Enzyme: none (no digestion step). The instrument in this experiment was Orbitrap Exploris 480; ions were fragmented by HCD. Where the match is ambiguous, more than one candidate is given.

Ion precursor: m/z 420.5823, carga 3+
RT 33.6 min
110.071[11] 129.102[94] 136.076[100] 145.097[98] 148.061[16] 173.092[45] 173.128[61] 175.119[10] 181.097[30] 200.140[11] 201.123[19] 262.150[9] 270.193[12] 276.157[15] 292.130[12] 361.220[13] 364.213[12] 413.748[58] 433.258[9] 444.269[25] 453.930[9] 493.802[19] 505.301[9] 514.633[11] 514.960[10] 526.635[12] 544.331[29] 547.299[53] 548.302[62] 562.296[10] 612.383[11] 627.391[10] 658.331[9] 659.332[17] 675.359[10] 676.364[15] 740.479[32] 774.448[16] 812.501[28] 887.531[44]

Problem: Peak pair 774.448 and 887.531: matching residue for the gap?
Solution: Spacing 113.083 -> leucine or isoleucine (L/I), residue mass 113.084.

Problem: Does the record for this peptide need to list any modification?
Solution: No, none to report.

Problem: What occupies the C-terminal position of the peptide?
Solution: Glutamate, E.

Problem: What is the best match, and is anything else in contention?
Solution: TATVLARSIAKE, 99%

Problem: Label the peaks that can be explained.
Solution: 148.061 y(1) | 276.157 y(2) | 774.448 y(7) | 887.531 y(8) | 444.269 y(8)^2 | 493.802 y(9)^2 | 544.331 y(10)^2 | 173.092 b(2) | 145.097 a(2)

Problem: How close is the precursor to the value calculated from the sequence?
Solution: Theoretical m/z = 420.5821, thus error = +0.5 ppm.

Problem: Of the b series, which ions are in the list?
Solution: b2.